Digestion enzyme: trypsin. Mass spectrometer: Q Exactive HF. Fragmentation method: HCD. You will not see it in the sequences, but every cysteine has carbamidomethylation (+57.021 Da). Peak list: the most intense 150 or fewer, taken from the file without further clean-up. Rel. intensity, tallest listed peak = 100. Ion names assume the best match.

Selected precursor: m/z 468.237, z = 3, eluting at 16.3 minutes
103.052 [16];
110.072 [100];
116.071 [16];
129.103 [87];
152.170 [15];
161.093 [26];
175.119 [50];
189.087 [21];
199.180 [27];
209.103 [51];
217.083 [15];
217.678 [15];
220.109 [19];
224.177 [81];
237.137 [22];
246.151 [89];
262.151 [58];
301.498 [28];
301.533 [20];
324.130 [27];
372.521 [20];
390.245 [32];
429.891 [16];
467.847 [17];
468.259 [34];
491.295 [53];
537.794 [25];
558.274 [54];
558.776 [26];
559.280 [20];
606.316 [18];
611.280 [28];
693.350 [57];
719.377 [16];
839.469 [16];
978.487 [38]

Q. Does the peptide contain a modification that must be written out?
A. No, none.

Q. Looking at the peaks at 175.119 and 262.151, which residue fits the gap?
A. A residue mass of 87.032, that of serine (S), matches the observed gap of 87.032.

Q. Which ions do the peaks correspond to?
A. 175.119 = y1 +R; 262.151 = y2 +S; 390.245 = y3 +K; 491.295 = y4 +T; 246.151 = y4 2+; 606.316 = y5 +D; 693.350 = y6 +S; 978.487 = y9 +ADV; 558.274 = y10 2+ +H; 372.521 = y10 3+; 189.087 = b2 +TS; 611.280 = b6; 161.093 = a2; 209.103 = HA internal; 217.083 = DT internal; 324.130 = HAD internal; 110.072 = H immonium; 558.776 = y10 2+ isotope; 559.280 = y10 2+ 2nd isotope

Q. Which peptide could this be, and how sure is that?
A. TSVHADVSDTKSR, almost certain, 99%